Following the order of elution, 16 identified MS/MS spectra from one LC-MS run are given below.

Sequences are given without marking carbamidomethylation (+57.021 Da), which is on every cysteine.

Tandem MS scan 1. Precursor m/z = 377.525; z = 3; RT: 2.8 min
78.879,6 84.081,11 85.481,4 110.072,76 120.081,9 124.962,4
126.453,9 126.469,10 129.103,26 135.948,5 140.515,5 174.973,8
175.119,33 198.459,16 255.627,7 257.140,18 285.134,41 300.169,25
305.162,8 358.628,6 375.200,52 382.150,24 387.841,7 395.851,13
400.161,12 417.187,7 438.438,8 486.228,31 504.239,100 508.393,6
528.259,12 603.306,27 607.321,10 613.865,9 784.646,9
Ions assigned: 84.081 (imm. K-NH3) | 110.072 (imm. H) | 120.081 (imm. F) | 175.119 (y1) | 255.627 (b4-H2O^2) | 257.140 (a2) | 285.134 (b2) | 305.162 (b5-H2O^2) | 375.200 (y3) | 382.150 (b3-H2O) | 400.161 (b3) | 486.228 (y4-H2O) | 504.239 (y4) | 528.259 (b4) | 603.306 (y5)
Peptide candidates:
#1 HFDKVEAER: 0.99
Modifications: none
Elemental formula: C49H75N15O16
Intensity explained: 70%
Precursor neutral mass: 1129.553 Da

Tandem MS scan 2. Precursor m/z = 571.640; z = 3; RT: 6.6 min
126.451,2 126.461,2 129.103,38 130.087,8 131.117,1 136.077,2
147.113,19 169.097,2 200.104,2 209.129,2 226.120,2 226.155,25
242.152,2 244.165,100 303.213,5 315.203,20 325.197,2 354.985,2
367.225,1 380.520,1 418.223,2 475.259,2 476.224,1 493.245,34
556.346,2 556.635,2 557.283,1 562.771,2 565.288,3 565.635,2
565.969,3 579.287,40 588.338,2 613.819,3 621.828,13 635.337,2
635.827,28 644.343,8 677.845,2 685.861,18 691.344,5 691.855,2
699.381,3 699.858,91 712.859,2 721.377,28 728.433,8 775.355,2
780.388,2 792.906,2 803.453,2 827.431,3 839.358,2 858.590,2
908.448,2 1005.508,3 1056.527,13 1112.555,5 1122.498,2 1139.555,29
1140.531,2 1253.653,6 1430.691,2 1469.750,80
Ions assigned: 129.103 (y1-H2O) | 130.087 (y1-NH3) | 147.113 (y1) | 169.097 (int. AP) | 200.104 (int. QA) | 226.155 (y2-H2O) | 242.152 (int. LQ) | 244.165 (y2) | 315.203 (y3) | 325.197 (int. ARP) | 367.225 (b3-NH3) | 493.245 (b9^2) | 556.346 (y5) | 565.635 (precursor-H2O^3) | 565.969 (precursor-NH3^3) | 579.287 (b11^2) | 635.827 (b12^2) | 691.344 (b13-NH3^2) | 699.858 (b13^2) | 728.433 (y7) | 1056.527 (b10) | 1139.555 (b11-H2O) | 1140.531 (b11-NH3) | 1469.750 (b14)
Peptide candidates:
#1 RARPSSNTDATLQAPK: 0.90
Modifications: none
Elemental formula: C70H121N25O25
Intensity explained: 79%
Precursor neutral mass: 1711.898 Da

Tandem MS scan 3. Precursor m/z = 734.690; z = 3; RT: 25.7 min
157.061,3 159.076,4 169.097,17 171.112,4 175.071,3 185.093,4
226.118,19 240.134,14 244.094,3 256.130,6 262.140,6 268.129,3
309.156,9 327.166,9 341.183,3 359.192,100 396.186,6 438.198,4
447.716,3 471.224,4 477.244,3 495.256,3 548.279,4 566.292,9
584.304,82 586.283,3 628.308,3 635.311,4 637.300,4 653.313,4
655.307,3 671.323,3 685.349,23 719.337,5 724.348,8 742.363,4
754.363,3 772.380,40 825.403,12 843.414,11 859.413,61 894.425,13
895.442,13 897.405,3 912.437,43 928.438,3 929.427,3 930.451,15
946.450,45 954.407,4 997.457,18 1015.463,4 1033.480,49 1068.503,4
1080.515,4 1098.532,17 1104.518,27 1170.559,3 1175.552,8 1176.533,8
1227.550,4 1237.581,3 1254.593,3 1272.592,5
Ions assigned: 157.061 (int. SS-H2O) | 159.076 (int. AS) | 169.097 (int. PA) | 171.112 (b2) | 175.071 (int. SS) | 185.093 (int. PS) | 226.118 (int. PQ) | 240.134 (int. PAA) | 256.130 (int. SPA) | 262.140 (y2) | 309.156 (int. TPQ-H2O) | 327.166 (int. TPQ) | 341.183 (y3-H2O) | 359.192 (y3) | 438.198 (int. PQPD) | 495.256 (b6-H2O) | 566.292 (b7-H2O) | 584.304 (b7) | 653.313 (b8-H2O) | 671.323 (b8) | 685.349 (y6) | 742.363 (b9) | 754.363 (y7-H2O) | 772.380 (y7) | 825.403 (b10-H2O) | 843.414 (b10) | 859.413 (y8) | 912.437 (b11-H2O) | 928.438 (y9-H2O) | 929.427 (y9-NH3) | 930.451 (b11) | 946.450 (y9) | 1015.463 (y10-H2O) | 1033.480 (y10) | 1080.515 (b13-H2O) | 1098.532 (b13) | 1104.518 (y11) | 1175.552 (y12) | 1254.593 (y13-H2O) | 1272.592 (y13)
Peptide candidates:
#1 LGGPSTASATSPAASSSSTPQPDK: 0.99
Modifications: none
Elemental formula: C90H148N26O38
Intensity explained: 84%
Precursor neutral mass: 2201.048 Da

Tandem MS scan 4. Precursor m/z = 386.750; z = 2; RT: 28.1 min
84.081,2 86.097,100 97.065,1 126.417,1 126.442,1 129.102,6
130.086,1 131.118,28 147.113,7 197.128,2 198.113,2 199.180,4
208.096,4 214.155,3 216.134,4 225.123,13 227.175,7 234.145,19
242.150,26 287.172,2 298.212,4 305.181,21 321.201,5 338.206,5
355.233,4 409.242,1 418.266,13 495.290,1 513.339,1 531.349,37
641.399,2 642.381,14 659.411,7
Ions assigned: 84.081 (imm. K-NH3) | 86.097 (imm. L/I) | 129.102 (y1-H2O) | 130.086 (y1-NH3) | 147.113 (y1) | 199.180 (int. LL-CO) | 214.155 (a2) | 216.134 (y2-H2O) | 225.123 (b2-NH3) | 227.175 (int. LL) | 234.145 (y2) | 242.150 (b2) | 287.172 (y3-H2O) | 298.212 (int. LLA) | 305.181 (y3) | 321.201 (y6-H2O^2) | 338.206 (b3-NH3) | 355.233 (b3) | 418.266 (y4) | 513.339 (y5-H2O) | 531.349 (y5) | 641.399 (y6-H2O) | 642.381 (y6-NH3) | 659.411 (y6)
Peptide candidates:
#1 LQLLASK: 0.99
Modifications: none
Elemental formula: C35H65N9O10
Intensity explained: 88%
Precursor neutral mass: 771.485 Da

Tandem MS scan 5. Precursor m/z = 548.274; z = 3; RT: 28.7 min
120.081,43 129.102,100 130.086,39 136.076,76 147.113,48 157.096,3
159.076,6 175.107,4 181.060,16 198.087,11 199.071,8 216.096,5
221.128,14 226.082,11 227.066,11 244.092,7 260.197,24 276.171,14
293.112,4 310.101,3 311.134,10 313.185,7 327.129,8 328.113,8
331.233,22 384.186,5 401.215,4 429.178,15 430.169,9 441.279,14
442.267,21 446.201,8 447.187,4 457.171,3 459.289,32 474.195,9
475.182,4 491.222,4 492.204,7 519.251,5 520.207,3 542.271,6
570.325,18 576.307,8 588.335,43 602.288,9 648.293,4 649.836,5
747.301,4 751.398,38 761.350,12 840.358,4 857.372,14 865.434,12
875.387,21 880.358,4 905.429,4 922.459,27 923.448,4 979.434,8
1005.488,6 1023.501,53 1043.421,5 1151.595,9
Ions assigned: 120.081 (imm. F) | 129.102 (y1-H2O) | 130.086 (y1-NH3) | 136.076 (imm. Y) | 147.113 (y1) | 159.076 (int. TG) | 216.096 (a2) | 226.082 (b2-H2O) | 227.066 (b2-NH3) | 244.092 (b2) | 260.197 (y2) | 276.171 (int. FK) | 293.112 (int. YE) | 313.185 (int. QAL) | 327.129 (b3-H2O) | 328.113 (b3-NH3) | 331.233 (y3) | 401.215 (int. KTGN) | 441.279 (y4-H2O) | 442.267 (y4-NH3) | 459.289 (y4) | 474.195 (b4-H2O) | 475.182 (b4-NH3) | 492.204 (b4) | 542.271 (precursor-H2O^3) | 570.325 (y5-H2O) | 576.307 (y10^2) | 588.335 (y5) | 602.288 (b5-H2O) | 648.293 (b11-NH3^2) | 649.836 (y11^2) | 751.398 (y6) | 761.350 (b7-NH3) | 865.434 (y7) | 875.387 (b8-NH3) | 905.429 (y8-NH3) | 922.459 (y8) | 1005.488 (y9-H2O) | 1023.501 (y9) | 1151.595 (y10)
Peptide candidates:
#1 QDTFKTGNYEQALK: 0.99
Modifications: none
Elemental formula: C72H111N19O25
Intensity explained: 83%
Precursor neutral mass: 1641.800 Da

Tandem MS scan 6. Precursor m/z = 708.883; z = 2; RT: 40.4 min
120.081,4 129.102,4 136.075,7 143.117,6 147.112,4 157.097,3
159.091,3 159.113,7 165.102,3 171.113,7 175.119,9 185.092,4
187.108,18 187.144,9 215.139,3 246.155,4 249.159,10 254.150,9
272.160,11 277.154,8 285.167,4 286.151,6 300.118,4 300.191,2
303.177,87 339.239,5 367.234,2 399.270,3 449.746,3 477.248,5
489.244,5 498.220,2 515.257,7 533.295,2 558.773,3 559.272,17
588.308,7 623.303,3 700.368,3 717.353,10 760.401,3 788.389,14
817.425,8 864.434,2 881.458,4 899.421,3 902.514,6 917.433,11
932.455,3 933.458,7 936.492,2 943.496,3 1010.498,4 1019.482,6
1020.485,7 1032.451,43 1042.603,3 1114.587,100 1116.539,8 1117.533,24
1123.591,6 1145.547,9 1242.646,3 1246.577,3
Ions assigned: 136.075 (imm. Y) | 175.119 (y1) | 249.159 (a2) | 277.154 (b2) | 285.167 (y2-H2O) | 286.151 (y2-NH3) | 303.177 (y2) | 449.746 (y7^2) | 515.257 (y4) | 700.368 (precursor-NH3^2) | 881.458 (y7-NH3) | 902.514 (b7) | 1010.498 (y8-NH3) | 1114.587 (b9) | 1123.591 (y9-NH3) | 1242.646 (b10)
Peptide candidates:
#1 YLLENLRPDQR: 0.98
Modifications: none
Elemental formula: C62H101N19O19
Intensity explained: 45%
Precursor neutral mass: 1415.751 Da
Probably co-isolated: GLTIDEAEVNEAR, 2+, precursor 708.85. Ions: 171.113 (b2) | 246.155 (y2) | 272.160 (b3) | 489.244 (y4) | 588.308 (y5) | 717.353 (y6) | 788.389 (y7) | 917.433 (y8) | 1032.451 (y9) | 1145.547 (y10)

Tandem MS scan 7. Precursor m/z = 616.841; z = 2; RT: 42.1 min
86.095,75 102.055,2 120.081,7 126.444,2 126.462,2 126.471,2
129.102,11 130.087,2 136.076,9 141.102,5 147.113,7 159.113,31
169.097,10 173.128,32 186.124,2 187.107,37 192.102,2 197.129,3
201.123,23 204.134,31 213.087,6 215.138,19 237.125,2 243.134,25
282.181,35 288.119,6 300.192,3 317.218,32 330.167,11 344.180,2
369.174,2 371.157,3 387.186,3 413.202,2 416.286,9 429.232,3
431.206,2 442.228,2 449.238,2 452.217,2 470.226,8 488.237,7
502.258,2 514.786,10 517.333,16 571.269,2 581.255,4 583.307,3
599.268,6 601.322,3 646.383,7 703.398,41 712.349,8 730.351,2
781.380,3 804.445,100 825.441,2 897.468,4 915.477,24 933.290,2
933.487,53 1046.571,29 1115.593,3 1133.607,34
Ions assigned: 86.095 (imm. L/I) | 102.055 (imm. E) | 129.102 (y1-H2O) | 130.087 (y1-NH3) | 147.113 (y1) | 159.113 (a2) | 169.097 (b2-H2O) | 173.128 (int. SL-CO) | 186.124 (y2-H2O) | 187.107 (b2) | 201.123 (int. SL) | 204.134 (y2) | 215.138 (int. LE-CO) | 243.134 (int. LE) | 282.181 (b3-H2O) | 288.119 (int. ETG) | 300.192 (b3) | 317.218 (y3) | 330.167 (int. SLE) | 344.180 (int. LET) | 387.186 (int. GETV) | 416.286 (y4) | 429.232 (b4) | 514.786 (y10-H2O^2) | 517.333 (y5) | 703.398 (y7) | 804.445 (y8) | 915.477 (y9-H2O) | 933.487 (y9) | 1046.571 (y10) | 1115.593 (y11-H2O) | 1133.607 (y11)
Peptide candidates:
#1 VSLETGETVLGK: 0.99
Modifications: none
Elemental formula: C53H93N13O20
Intensity explained: 86%
Precursor neutral mass: 1231.667 Da

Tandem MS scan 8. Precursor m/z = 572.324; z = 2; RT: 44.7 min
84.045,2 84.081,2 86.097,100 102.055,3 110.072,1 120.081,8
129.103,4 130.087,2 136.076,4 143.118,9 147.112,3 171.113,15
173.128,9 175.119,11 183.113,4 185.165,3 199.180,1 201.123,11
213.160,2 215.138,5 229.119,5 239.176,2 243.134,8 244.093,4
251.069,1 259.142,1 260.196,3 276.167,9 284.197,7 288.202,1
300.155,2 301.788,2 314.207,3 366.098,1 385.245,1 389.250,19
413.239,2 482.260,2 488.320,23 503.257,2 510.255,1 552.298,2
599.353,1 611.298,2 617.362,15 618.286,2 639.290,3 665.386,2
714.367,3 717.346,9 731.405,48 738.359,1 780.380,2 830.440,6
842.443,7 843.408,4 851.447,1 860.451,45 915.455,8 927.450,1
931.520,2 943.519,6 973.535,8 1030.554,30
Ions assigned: 84.045 (imm. E-H2O) | 86.097 (imm. L/I) | 102.055 (imm. E) | 143.118 (a2) | 171.113 (b2) | 175.119 (y1) | 185.165 (int. VL-CO) | 201.123 (int. EV-CO) | 213.160 (int. VL) | 215.138 (int. LT) | 229.119 (int. EV) | 243.134 (int. LE) | 244.093 (int. EN) | 259.142 (y2-NH3) | 276.167 (y2) | 284.197 (b3) | 300.155 (int. GLE) | 314.207 (int. VLT) | 385.245 (a4) | 389.250 (y3) | 413.239 (b4) | 488.320 (y4) | 510.255 (b5-NH3) | 599.353 (y5-H2O) | 617.362 (y5) | 731.405 (y6) | 842.443 (y7-H2O) | 851.447 (b8-NH3) | 860.451 (y7) | 973.535 (y8) | 1030.554 (y9)
Peptide candidates:
#1 LGLENEVLTR: 0.99
Modifications: none
Elemental formula: C49H86N14O17
Intensity explained: 79%
Precursor neutral mass: 1142.633 Da

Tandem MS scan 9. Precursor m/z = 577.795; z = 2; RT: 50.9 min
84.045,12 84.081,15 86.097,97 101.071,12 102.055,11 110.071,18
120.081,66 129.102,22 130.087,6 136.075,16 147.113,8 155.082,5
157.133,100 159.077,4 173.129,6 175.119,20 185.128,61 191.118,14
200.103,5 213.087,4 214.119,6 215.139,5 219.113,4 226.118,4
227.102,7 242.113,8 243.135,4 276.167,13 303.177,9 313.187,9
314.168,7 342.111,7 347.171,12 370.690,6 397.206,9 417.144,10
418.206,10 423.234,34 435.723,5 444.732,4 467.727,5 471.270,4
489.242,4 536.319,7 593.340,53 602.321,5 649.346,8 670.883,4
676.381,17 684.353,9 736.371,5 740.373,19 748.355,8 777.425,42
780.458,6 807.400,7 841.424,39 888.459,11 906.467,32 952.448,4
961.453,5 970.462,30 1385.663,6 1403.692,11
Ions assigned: 84.045 (imm. E-H2O) | 86.097 (imm. L/I) | 102.055 (imm. E) | 120.081 (imm. F) | 157.133 (a2) | 175.119 (y1) | 185.128 (b2) | 215.139 (int. LE-CO) | 243.135 (int. LE) | 276.167 (y2) | 314.168 (b3) | 370.690 (y6^2) | 397.206 (b4-H2O) | 423.234 (y3) | 536.319 (y4) | 593.340 (y5) | 676.381 (y6-CH4SO) | 740.373 (y6) | 777.425 (y7-CH4SO) | 841.424 (y7) | 906.467 (y8-CH4SO) | 952.448 (y8-H2O) | 970.462 (y8)
Peptide candidates:
#1 ALETM(ox)GLFTR: 0.99
Modifications: oxidation on M5
Elemental formula: C50H83N13O16S
Intensity explained: 68%
Precursor neutral mass: 1153.575 Da

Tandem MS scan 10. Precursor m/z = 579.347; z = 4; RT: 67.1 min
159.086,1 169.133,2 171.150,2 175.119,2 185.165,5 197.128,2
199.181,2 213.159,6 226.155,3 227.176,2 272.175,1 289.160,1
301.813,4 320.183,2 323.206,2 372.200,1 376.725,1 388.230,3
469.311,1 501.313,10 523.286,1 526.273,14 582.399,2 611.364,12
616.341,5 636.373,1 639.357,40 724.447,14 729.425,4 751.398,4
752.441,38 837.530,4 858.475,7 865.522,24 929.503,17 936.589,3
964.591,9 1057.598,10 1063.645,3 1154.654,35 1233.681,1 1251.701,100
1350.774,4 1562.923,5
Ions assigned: 169.133 (int. VP-CO) | 175.119 (y1) | 185.165 (int. LV-CO) | 197.128 (int. VP) | 199.181 (int. LI-CO) | 213.159 (int. LV) | 226.155 (int. PK) | 227.176 (int. LI) | 289.160 (y2) | 320.183 (b7^2) | 323.206 (int. PPK) | 372.200 (b4) | 376.725 (b8^2) | 388.230 (y3) | 501.313 (y4) | 523.286 (int. PPKAE) | 526.273 (b6) | 611.364 (a7) | 616.341 (y5) | 636.373 (int. PPKAEL) | 639.357 (b7) | 724.447 (a8) | 729.425 (y6) | 752.441 (b8) | 837.530 (a9) | 858.475 (y7) | 865.522 (b9) | 929.503 (y8) | 964.591 (b10) | 1057.598 (y9) | 1154.654 (y10) | 1233.681 (y11-H2O) | 1251.701 (y11) | 1350.774 (y12) | 1562.923 (y14)
Peptide candidates:
#1 RGTGPGLILVVPPKAELDLVNR: 0.99
Modifications: none
Elemental formula: C104H180N30O29
Intensity explained: 95%
Precursor neutral mass: 2313.359 Da

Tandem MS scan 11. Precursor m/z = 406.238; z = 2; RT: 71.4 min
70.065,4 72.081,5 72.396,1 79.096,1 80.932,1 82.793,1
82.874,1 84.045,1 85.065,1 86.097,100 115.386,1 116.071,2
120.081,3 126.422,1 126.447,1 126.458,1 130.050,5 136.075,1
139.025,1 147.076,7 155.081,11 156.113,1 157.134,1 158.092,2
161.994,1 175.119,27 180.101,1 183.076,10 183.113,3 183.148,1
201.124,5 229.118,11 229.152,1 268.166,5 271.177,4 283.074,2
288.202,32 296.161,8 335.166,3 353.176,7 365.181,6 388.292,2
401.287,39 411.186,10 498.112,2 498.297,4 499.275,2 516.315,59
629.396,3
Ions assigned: 84.045 (a1) | 86.097 (imm. L/I) | 155.081 (a2) | 158.092 (y1-NH3) | 175.119 (y1) | 183.076 (b2) | 201.124 (int. LD-CO) | 229.118 (int. LD) | 268.166 (a3) | 271.177 (y2-NH3) | 288.202 (y2) | 296.161 (b3) | 401.287 (y3) | 411.186 (b4) | 498.297 (y4-H2O) | 516.315 (y4) | 629.396 (y5)
Peptide candidates:
#1 (pyro)-QALDLLR: 0.99
Modifications: cyclisation to pyroglutamate on the N-terminus
Elemental formula: C36H62N10O11
Intensity explained: 82%
Precursor neutral mass: 810.461 Da

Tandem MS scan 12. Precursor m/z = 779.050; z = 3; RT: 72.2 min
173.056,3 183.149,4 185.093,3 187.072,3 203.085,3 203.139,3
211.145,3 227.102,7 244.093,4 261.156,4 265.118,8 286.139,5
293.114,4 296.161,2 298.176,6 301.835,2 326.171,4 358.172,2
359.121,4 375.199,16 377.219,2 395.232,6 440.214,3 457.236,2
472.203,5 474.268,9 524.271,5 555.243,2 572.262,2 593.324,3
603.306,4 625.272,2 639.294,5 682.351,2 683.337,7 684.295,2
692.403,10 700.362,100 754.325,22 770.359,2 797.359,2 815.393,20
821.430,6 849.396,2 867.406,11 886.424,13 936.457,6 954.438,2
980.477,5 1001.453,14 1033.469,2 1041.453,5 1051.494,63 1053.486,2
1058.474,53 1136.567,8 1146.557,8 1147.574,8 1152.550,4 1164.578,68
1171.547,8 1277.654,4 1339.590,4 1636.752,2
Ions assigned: 173.056 (int. GD) | 183.149 (int. PL-CO) | 185.093 (b2) | 187.072 (int. DA) | 211.145 (int. PL) | 227.102 (int. PE) | 244.093 (int. GDA) | 261.156 (y2) | 286.139 (int. LGD) | 296.161 (int. PPT) | 298.176 (b3) | 326.171 (int. PEV) | 358.172 (y3-NH3) | 359.121 (int. GDAD) | 375.199 (y3) | 377.219 (b4-H2O) | 395.232 (b4) | 440.214 (int. PEVN) | 457.236 (y4-NH3) | 474.268 (y4) | 524.271 (int. PPTVE) | 593.324 (b6) | 603.306 (y5) | 639.294 (int. PPTVED) | 682.351 (y6-H2O) | 683.337 (y6-NH3) | 692.403 (b7) | 700.362 (y6) | 815.393 (y7) | 821.430 (b8) | 886.424 (y8) | 936.457 (b9) | 1001.453 (y9) | 1033.469 (b10-H2O) | 1041.453 (y10-NH3) | 1051.494 (b10) | 1058.474 (y10) | 1146.557 (b11-H2O) | 1164.578 (b11) | 1171.547 (y11) | 1277.654 (b12)
Peptide candidates:
#1 SPLPPTVEDDLLGDADPEVNNK: 0.99
Modifications: none
Elemental formula: C100H159N25O39
Intensity explained: 83%
Precursor neutral mass: 2334.128 Da

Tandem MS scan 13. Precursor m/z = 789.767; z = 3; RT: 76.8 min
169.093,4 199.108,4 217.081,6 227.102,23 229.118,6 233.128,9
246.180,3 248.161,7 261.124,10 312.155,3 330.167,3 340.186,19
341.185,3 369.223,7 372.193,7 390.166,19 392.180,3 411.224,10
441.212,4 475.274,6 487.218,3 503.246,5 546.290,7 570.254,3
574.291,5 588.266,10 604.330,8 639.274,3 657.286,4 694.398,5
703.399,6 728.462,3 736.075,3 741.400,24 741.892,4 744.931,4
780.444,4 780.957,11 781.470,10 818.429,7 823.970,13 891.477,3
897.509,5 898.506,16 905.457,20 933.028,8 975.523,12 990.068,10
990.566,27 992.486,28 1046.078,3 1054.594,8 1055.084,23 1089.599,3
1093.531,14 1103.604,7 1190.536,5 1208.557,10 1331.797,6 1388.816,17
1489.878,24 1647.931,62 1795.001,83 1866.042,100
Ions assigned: 233.128 (a2) | 261.124 (b2) | 369.223 (y3) | 390.166 (b3) | 503.246 (b4) | 546.290 (a5) | 574.291 (b5) | 744.931 (y15^2) | 780.444 (y16^2) | 823.970 (y17^2) | 891.477 (y9-NH3) | 897.509 (y18^2) | 933.028 (y19^2) | 990.566 (y10-NH3)
Peptide candidates:
#1 YPELAFSATGPLLVAASGPRPPR: 0.90
Modifications: none
Elemental formula: C109H171N29O30
Intensity explained: 16%
Precursor neutral mass: 2366.279 Da

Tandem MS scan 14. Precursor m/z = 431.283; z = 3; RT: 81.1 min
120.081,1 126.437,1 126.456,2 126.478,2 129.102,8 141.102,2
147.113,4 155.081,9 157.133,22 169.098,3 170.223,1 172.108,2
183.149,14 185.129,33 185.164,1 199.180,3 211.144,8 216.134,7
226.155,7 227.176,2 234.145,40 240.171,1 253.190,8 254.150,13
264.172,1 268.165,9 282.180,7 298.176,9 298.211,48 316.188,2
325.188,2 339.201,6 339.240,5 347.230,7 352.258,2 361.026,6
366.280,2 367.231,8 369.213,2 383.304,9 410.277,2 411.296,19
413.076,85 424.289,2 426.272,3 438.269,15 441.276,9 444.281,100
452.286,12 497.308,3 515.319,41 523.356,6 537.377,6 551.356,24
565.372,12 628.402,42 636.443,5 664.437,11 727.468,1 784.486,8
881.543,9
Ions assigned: 129.102 (y1-H2O) | 141.102 (int. AP-CO) | 147.113 (y1) | 155.081 (int. PG) | 157.133 (a2) | 169.098 (int. AP) | 183.149 (int. LP-CO) | 185.129 (b2) | 199.180 (int. LL-CO) | 211.144 (int. LP) | 216.134 (y2-H2O) | 227.176 (int. LL) | 234.145 (y2) | 254.150 (int. PGV) | 268.165 (int. LPG) | 282.180 (int. LAP) | 298.176 (int. PIS) | 298.211 (b3) | 347.230 (y3) | 367.231 (int. LPGV) | 369.213 (int. APIS) | 383.304 (a4) | 411.296 (b4) | 426.272 (y4-H2O) | 438.269 (int. PGVLA) | 441.276 (y9^2) | 444.281 (y4) | 497.308 (y5-H2O) | 515.319 (y5) | 537.377 (a6) | 565.372 (b6) | 628.402 (y6) | 636.443 (a7) | 664.437 (b7) | 727.468 (y7) | 784.486 (y8) | 881.543 (y9)
Peptide candidates:
#1 IALLPGVLAPISK: 0.99
Modifications: none
Elemental formula: C62H110N14O15
Intensity explained: 75%
Precursor neutral mass: 1290.827 Da

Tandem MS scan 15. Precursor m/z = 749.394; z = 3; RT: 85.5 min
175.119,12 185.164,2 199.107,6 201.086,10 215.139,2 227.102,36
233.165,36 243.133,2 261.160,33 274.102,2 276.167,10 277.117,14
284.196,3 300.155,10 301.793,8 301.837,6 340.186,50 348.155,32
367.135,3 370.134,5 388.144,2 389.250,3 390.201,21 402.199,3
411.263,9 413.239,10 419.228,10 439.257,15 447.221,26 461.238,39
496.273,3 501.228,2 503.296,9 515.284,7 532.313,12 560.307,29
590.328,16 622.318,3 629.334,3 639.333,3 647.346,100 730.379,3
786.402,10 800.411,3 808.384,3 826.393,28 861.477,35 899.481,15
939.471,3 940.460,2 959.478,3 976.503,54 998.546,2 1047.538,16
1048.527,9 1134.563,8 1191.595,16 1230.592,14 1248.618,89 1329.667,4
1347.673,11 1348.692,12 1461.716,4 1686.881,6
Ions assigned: 175.119 (y1) | 199.107 (int. PE-CO) | 201.086 (int. EA) | 215.139 (int. LT) | 227.102 (int. PE) | 233.165 (a2) | 243.133 (int. EL) | 261.160 (b2) | 274.102 (int. SAD) | 276.167 (y2) | 277.117 (int. FE) | 300.155 (int. EAV) | 340.186 (int. PEL) | 348.155 (int. FEA) | 389.250 (y3) | 390.201 (b3) | 439.257 (int. VPEL) | 447.221 (int. FEAV) | 461.238 (b4) | 496.273 (int. PELVG) | 503.296 (y4) | 532.313 (a5) | 560.307 (b5) | 590.328 (y5) | 629.334 (y6-H2O) | 647.346 (y6) | 730.379 (y7-H2O) | 786.402 (b7) | 861.477 (y8) | 899.481 (b8) | 959.478 (y9-NH3) | 976.503 (y9) | 998.546 (b9) | 1047.538 (y10) | 1134.563 (y11) | 1191.595 (y12) | 1230.592 (y13-H2O) | 1248.618 (y13) | 1329.667 (y14-H2O) | 1347.673 (y14) | 1686.881 (y17)
Peptide candidates:
#1 IFEAVPELVGGSADLTGSNLTR: 0.99
Modifications: none
Elemental formula: C98H160N26O34
Intensity explained: 85%
Precursor neutral mass: 2245.160 Da

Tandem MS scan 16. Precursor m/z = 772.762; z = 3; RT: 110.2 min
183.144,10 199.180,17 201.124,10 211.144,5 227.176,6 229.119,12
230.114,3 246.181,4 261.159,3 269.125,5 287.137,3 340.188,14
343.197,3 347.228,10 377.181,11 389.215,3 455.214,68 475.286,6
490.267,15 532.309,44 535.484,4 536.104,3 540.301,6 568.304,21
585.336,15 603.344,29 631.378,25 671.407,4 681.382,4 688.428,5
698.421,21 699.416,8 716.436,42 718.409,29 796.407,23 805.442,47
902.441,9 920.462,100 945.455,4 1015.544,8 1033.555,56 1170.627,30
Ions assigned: 199.180 (a2) | 201.124 (int. TV) | 211.144 (int. IP) | 227.176 (b2) | 229.119 (int. DI) | 230.114 (int. TQ) | 246.181 (y2) | 261.159 (int. FI) | 269.125 (int. GQT-H2O) | 287.137 (int. GQT) | 340.188 (int. PLE) | 343.197 (int. LTQ) | 347.228 (y3) | 377.181 (int. TQF) | 455.214 (int. PLED) | 475.286 (y4) | 490.267 (int. LTQF) | 532.309 (y5) | 585.336 (b5-H2O) | 603.344 (b5) | 631.378 (y6) | 681.382 (int. PLEDIL) | 698.421 (b6-H2O) | 699.416 (b6-NH3) | 716.436 (b6) | 718.409 (y7) | 805.442 (y8) | 920.462 (y9) | 1015.544 (y10-H2O) | 1033.555 (y10) | 1170.627 (b10)
Peptide candidates:
#1 LLTQFIPLEDILDSSVGQTVK: 0.99
Modifications: none
Elemental formula: C105H174N24O34
Intensity explained: 88%
Precursor neutral mass: 2315.264 Da

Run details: This sample is of Sordaria macrospora origin. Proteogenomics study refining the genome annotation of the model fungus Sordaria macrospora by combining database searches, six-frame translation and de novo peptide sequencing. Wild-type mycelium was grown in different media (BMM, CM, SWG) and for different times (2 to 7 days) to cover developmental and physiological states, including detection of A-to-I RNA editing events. The sample: strain: R19027 (wild type); genotype: wild type; genome: PRJNA391581; material: mycelium; time: 7 days; medium: BMM liquid medium; method: trypsin digestion, pH 8. Protease for the digest: trypsin.